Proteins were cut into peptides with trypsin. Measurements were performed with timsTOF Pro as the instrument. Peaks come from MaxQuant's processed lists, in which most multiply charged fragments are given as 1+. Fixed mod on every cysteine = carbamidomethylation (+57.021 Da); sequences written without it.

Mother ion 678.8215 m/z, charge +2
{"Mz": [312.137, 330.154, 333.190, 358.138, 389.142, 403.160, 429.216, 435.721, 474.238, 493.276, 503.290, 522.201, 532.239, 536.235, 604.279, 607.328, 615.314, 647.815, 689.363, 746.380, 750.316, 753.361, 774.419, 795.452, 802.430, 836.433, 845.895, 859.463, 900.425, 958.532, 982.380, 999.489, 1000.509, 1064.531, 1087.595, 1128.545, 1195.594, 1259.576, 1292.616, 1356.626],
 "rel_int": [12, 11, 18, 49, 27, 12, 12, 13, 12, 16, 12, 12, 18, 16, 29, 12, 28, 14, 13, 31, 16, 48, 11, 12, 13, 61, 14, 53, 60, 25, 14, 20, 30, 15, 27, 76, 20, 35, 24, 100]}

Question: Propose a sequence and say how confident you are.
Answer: PMEVFM[+15.9949]CSVLK
Match confidence: firm

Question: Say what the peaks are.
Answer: a3 = 330.154, b3 = 358.138, b5 = 604.279, y6-CH4SO = 689.363, y6 = 753.361, y7-CH4SO = 836.433, y7 = 900.425, y8 = 999.489, y9 = 1128.545, y10 = 1259.576, precursor = 1356.626

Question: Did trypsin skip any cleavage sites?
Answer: No.